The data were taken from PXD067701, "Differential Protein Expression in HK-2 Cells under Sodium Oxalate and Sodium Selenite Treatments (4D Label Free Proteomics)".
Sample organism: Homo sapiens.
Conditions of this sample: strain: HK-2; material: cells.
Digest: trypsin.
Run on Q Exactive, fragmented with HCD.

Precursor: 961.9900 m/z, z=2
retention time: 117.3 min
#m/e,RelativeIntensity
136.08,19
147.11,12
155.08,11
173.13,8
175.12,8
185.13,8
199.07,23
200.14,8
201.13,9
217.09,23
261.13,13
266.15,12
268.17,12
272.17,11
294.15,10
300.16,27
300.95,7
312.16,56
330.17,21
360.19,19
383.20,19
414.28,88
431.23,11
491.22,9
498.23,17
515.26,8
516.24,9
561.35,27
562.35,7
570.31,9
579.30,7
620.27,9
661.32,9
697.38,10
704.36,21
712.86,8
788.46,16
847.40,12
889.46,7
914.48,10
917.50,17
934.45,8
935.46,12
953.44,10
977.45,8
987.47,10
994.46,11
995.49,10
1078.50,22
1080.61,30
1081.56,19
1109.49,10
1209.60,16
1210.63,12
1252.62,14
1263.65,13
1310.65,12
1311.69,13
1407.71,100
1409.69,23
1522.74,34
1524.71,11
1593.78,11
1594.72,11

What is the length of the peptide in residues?
Number of residues: 17.

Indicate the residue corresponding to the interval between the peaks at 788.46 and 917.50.
Observed 129.04, residue mass 129.04, matched to glutamate (E).

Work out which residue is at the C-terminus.
K, lysine.

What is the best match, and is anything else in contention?
  ESLADPTEYENLFPGLK, near certain

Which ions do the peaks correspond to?
136.08 Imm-Y, 147.11 y1, 155.08 internal PG, 199.07 b2-H2O, 217.09 b2, 312.16 b3-H2O, 330.17 b3, 383.20 b4-H2O, 414.28 y4, 516.24 b5, 704.36 y12++, 788.46 y7, 917.50 y8, 953.44 parent-NH3++, 1209.60 y10, 1310.65 y11, 1407.71 y12, 1522.74 y13, 1593.78 y14

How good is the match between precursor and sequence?
The error is +17.9 ppm relative to the theoretical m/z of 961.9727.

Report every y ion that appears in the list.
y1, y4, y7, y8, y10, y11, y12, y13 and y14.

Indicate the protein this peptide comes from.
Coatomer subunit beta' (COPB2, P35606), residues 786 to 802.

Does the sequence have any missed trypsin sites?
It has none.